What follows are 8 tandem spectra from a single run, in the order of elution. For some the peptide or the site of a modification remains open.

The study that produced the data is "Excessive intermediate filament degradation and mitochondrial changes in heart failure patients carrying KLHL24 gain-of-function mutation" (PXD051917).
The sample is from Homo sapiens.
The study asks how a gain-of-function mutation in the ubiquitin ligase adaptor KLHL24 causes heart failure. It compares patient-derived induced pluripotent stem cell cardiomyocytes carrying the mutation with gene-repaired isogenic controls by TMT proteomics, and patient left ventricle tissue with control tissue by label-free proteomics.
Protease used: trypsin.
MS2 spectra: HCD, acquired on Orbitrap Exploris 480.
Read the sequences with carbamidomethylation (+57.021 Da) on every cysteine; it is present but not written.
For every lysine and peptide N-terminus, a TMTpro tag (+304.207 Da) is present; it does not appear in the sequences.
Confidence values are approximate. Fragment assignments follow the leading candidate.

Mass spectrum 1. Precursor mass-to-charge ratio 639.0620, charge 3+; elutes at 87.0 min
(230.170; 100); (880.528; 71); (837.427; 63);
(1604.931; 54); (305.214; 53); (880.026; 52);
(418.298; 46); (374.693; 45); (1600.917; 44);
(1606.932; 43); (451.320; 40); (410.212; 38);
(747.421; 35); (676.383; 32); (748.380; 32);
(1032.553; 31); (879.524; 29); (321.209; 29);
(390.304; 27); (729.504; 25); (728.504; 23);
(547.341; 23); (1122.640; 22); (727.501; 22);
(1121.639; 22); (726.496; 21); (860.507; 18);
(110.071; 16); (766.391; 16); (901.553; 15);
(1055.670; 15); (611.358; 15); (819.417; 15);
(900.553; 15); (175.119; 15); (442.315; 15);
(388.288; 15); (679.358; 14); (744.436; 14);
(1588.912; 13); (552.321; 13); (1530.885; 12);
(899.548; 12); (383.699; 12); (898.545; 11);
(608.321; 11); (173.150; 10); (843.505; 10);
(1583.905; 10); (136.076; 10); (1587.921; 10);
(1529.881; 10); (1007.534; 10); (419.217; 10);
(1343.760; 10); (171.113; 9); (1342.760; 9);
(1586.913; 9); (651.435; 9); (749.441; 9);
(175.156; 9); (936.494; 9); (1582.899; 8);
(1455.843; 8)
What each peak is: 451.32 [y(1)], 442.32 [y(2)^2], 547.34 [b(2)], 676.38 [b(3)], 747.42 [b(4)], 1032.55 [b(7)], 305.21 [tag ion]
Best candidate: ELEAAVDKK
Probability correct: 40%
Runners-up: LEEAAVDKK (confidence 35%)
Measured neutral mass: 1914.164 Da

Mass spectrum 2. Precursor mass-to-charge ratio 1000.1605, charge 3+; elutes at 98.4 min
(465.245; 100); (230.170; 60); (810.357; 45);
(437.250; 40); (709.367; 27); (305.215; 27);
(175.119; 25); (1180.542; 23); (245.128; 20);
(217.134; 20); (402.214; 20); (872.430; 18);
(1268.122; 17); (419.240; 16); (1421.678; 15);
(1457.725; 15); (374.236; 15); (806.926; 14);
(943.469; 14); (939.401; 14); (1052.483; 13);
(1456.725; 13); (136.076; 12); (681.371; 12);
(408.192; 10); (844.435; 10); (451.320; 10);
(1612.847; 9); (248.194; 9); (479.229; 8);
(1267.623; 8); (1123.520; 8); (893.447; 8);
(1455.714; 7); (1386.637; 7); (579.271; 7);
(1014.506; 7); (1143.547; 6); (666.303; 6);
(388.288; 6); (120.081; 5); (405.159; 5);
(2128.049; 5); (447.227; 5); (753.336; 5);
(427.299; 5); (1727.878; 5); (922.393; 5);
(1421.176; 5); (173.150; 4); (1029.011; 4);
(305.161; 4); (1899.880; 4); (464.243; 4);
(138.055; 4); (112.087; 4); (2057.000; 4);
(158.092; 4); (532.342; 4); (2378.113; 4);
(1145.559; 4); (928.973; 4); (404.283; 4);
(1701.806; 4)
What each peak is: 175.12 [y(1)], 419.24 [y(3)], 579.27 [y(4)], 666.30 [y(5)], 753.34 [y(6)], 810.36 [y(7)], 939.40 [y(8)], 1052.48 [y(9)], 1123.52 [y(10)], 1180.54 [y(11)], 1612.85 [y(12)], 806.93 [y(12)^2], 1727.88 [y(13)], 1145.56 [y(18)^2], 1267.62 [y(20)^2], 465.25 [b(1)], 709.37 [b(3)], 872.43 [b(4)], 943.47 [b(5)], 1014.51 [b(6)], 1143.55 [b(7)], 1386.64 [b(9)], 158.09 [y(1)-17], 305.16 [y(2)-17], 402.21 [y(3)-17], 437.25 [a(1)], 681.37 [a(3)], 844.44 [a(4)], 217.13 [internal-PF-28], 245.13 [internal-PF], 405.16 [internal-CPF], 408.19 [internal-PFY], 479.23 [internal-PFYA], 112.09 [immonium R-17], 120.08 [immonium F], 136.08 [immonium Y], 305.22 [tag ion], 1268.12 [y(20)^2 isotope]
Best candidate: CPFYAAEQDKGALEGSSCPFR
Probability correct: 99%
Runners-up: nothing close
Modifications: only the fixed ones
Precursor mass error: -0.4 ppm
Backbone bonds with an ion: 18 of 20
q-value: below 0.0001
Measured neutral mass: 2997.460 Da

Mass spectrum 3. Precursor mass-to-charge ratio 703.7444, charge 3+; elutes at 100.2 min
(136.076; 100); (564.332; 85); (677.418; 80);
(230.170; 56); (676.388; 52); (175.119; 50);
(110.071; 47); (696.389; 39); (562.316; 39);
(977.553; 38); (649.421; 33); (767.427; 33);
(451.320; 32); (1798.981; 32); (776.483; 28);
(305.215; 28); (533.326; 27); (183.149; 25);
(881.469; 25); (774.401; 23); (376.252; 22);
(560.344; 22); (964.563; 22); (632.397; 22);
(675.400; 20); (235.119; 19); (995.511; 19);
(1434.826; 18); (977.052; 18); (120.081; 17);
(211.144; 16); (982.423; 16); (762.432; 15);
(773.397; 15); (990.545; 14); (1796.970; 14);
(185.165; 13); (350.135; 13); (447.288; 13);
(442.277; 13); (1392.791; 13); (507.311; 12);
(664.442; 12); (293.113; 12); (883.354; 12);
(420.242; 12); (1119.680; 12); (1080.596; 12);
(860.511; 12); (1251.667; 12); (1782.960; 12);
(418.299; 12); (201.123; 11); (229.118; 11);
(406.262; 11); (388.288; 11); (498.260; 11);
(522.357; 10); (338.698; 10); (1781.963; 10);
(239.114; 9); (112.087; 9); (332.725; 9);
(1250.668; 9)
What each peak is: 175.12 [y(1)], 664.44 [y(3)], 332.73 [y(3)^2], 1119.68 [y(7)], 560.34 [y(7)^2], 1434.83 [y(10)], 376.25 [b(1)], 447.29 [b(2)], 562.32 [b(3)], 675.40 [b(4)], 762.43 [b(5)], 990.55 [b(7)], 112.09 [immonium R-17], 305.22 [tag ion]
Best candidate: AADISLDNLVEGKR
Probability correct: 99%
Runners-up: nothing close
Modifications: only the fixed ones
Precursor mass error: +1.3 ppm
Backbone bonds with an ion: 8 of 13
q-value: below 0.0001
Measured neutral mass: 2108.211 Da

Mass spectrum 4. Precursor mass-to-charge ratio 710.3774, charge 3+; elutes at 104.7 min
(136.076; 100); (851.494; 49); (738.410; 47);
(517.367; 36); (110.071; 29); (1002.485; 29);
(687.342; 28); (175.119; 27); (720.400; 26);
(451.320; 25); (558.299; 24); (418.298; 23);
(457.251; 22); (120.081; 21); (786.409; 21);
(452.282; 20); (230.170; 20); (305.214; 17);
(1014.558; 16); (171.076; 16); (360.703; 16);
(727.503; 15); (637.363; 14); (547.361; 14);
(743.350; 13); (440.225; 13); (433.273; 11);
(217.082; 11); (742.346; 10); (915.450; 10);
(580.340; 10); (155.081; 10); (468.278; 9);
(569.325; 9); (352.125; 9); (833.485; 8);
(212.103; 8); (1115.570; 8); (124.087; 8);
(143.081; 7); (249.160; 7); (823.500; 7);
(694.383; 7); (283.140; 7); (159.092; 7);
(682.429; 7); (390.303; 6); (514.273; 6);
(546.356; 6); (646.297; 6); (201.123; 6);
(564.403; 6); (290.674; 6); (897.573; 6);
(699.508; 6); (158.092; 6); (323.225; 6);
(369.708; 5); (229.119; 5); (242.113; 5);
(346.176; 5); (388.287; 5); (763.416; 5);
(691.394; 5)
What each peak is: 175.12 [y(1)], 457.25 [y(4)], 558.30 [y(5)], 687.34 [y(6)], 786.41 [y(7)], 915.45 [y(8)], 1002.49 [y(9)], 1115.57 [y(10)], 452.28 [b(1)], 580.34 [b(2)], 637.36 [b(3)], 738.41 [b(4)], 851.49 [b(5)], 1014.56 [b(6)], 158.09 [y(1)-17], 440.23 [y(4)-17], 720.40 [b(4)-18], 833.49 [b(5)-18], 823.50 [a(5)], 201.12 [internal-LS], 212.10 [internal-PN], 217.08 [internal-SE], 229.12 [internal-EV], 283.14 [internal-PNA], 120.08 [immonium F], 136.08 [immonium Y], 305.21 [tag ion]
Best candidate: FQGTLYLSEVETPNAR
Probability correct: 99%
Runners-up: nothing close
Modifications: only the fixed ones
Precursor mass error: -1.0 ppm
Backbone bonds with an ion: 13 of 15
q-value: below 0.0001
Measured neutral mass: 2128.110 Da

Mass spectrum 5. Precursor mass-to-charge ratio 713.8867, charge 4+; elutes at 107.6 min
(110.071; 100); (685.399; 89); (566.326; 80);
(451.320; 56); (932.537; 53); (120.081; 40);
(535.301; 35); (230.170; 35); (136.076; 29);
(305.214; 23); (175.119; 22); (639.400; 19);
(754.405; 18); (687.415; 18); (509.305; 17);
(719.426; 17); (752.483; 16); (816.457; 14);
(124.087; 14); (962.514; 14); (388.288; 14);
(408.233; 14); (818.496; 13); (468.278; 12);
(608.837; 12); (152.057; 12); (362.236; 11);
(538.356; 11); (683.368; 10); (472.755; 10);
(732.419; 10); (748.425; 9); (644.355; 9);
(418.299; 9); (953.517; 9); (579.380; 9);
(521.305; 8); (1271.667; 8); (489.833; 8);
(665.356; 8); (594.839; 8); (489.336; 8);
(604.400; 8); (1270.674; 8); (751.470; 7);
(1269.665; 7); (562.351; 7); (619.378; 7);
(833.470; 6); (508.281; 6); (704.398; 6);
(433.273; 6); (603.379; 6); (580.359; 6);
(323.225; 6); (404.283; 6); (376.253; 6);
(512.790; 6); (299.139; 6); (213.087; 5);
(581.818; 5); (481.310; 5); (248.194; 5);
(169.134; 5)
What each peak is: 175.12 [y(1)], 687.42 [y(6)], 816.46 [y(7)], 953.52 [y(8)], 418.30 [b(1)], 489.83 [b(3)^2], 619.38 [b(5)^2], 748.43 [b(7)^2], 110.07 [immonium H], 120.08 [immonium F], 305.21 [tag ion]
Best candidate: LKQMQEEFQEHEAQLLSR
Probability correct: 90%
Runners-up: nothing close
Modifications: only the fixed ones
Precursor mass error: +1.0 ppm
Backbone bonds with an ion: 8 of 17
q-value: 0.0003
Measured neutral mass: 2851.518 Da

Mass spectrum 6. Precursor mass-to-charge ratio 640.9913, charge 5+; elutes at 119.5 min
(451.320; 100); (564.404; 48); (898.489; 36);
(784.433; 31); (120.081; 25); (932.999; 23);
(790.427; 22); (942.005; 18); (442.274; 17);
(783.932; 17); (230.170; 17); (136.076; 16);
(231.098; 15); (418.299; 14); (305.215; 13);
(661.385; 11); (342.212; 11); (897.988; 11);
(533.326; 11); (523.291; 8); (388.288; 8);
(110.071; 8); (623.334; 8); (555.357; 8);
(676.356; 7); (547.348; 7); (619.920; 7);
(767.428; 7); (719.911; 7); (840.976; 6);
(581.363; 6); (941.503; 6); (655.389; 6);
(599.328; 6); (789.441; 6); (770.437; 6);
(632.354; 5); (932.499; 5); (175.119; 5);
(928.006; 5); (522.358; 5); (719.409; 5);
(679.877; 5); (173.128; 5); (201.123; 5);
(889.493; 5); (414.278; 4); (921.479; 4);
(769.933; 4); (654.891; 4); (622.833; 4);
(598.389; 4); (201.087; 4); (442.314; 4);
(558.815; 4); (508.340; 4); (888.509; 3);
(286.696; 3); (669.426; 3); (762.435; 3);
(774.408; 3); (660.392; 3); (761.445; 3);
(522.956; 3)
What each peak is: 451.32 [y(1)], 442.31 [y(2)^2], 619.92 [y(5)^2], 418.30 [b(1)], 533.33 [b(2)], 661.39 [b(3)], 790.43 [b(4)], 889.49 [b(5)], 762.44 [a(4)], 761.45 [internal-VDKN], 305.22 [tag ion]
Best candidate: LDQEVAEVDKNIELLKK
Probability correct: 99%
Runners-up: nothing close
Modifications: only the fixed ones
Precursor mass error: +0.8 ppm
Backbone bonds with an ion: 8 of 16
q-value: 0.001
Measured neutral mass: 3199.920 Da

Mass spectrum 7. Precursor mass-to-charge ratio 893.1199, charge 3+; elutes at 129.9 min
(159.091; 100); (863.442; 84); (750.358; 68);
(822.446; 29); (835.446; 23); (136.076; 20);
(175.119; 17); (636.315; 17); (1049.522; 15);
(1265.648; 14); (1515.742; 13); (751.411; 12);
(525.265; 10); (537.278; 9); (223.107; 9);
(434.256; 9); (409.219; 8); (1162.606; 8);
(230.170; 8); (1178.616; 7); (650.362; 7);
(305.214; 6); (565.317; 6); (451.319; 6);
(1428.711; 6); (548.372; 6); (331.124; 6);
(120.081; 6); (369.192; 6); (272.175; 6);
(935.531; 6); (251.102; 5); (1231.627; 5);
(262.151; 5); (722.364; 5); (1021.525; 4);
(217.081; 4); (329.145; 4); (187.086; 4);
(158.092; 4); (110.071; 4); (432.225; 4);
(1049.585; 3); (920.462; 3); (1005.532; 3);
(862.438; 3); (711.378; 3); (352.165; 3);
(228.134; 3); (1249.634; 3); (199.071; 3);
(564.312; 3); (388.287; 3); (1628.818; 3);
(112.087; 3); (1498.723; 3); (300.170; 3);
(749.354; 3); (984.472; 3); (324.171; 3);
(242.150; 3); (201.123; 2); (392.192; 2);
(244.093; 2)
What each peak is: 175.12 [y(1)], 262.15 [y(2)], 409.22 [y(3)], 537.28 [y(4)], 650.36 [y(5)], 751.41 [y(6)], 822.45 [y(7)], 935.53 [y(8)], 1178.62 [y(10)], 1265.65 [y(11)], 1428.71 [y(12)], 1515.74 [y(13)], 1628.82 [y(14)], 1021.53 [y(17)^2], 434.26 [b(1)], 636.32 [b(3)], 750.36 [b(4)], 863.44 [b(5)], 1049.52 [b(6)], 1162.61 [b(7)], 1249.63 [b(8)], 158.09 [y(1)-17], 392.19 [y(3)-17], 1498.72 [y(13)-17], 1231.63 [b(8)-18], 722.36 [a(4)], 835.45 [a(5)], 199.07 [internal-SE-18], 201.12 [internal-IS], 217.08 [internal-SE], 223.11 [internal-SY-28], 228.13 [internal-NI], 242.15 [internal-LQ], 244.09 [internal-EN], 251.10 [internal-SY], 272.18 [internal-IW-28], 300.17 [internal-IW], 331.12 [internal-SEN], 112.09 [immonium R-17], 120.08 [immonium F], 136.08 [immonium Y], 159.09 [immonium W], 305.21 [tag ion]
Best candidate: ESDNIWISYSENIATLQFSR
Probability correct: 99%
Runners-up: nothing close
Modifications: only the fixed ones
Precursor mass error: +0.8 ppm
Backbone bonds with an ion: 17 of 19
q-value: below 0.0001
Measured neutral mass: 2676.338 Da

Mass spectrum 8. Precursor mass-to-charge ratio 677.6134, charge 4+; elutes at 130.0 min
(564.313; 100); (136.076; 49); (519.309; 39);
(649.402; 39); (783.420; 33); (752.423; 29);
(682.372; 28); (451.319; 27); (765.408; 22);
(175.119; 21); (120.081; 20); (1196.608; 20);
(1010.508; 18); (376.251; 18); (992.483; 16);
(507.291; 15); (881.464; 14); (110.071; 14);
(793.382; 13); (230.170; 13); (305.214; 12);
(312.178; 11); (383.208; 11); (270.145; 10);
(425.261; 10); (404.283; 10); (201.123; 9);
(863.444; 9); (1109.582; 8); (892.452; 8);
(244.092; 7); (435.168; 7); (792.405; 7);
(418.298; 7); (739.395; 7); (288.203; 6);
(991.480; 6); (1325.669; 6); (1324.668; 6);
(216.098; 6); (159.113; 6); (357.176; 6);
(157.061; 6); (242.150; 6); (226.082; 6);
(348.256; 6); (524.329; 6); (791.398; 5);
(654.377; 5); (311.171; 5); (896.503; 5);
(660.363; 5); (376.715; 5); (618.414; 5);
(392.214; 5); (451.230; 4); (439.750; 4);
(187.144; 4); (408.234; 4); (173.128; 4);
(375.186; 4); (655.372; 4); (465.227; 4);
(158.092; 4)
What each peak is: 175.12 [y(1)], 288.20 [y(2)], 425.26 [y(3)], 524.33 [y(4)], 655.37 [y(5)], 752.42 [y(6)], 376.72 [y(6)^2], 881.46 [y(7)], 1010.51 [y(8)], 1109.58 [y(9)], 1196.61 [y(10)], 1324.67 [y(11)], 404.28 [b(1)], 519.31 [b(2)], 682.37 [b(3)], 783.42 [b(4)], 896.50 [b(5)], 158.09 [y(1)-17], 408.23 [y(3)-17], 765.41 [b(4)-18], 654.38 [a(3)], 173.13 [internal-LS-28], 201.12 [internal-LS], 216.10 [internal-QS], 242.15 [internal-LQ], 375.19 [internal-LSSS], 465.23 [internal-PMVH], 110.07 [immonium H], 136.08 [immonium Y], 305.21 [tag ion], 1325.67 [y(11) isotope]
Best candidate: VDYTLSSSLLQSVEEPMVHLR
Probability correct: 99%
Runners-up: nothing close
Modifications: only the fixed ones
Precursor mass error: +0.8 ppm
Backbone bonds with an ion: 16 of 20
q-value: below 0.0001
Measured neutral mass: 2706.424 Da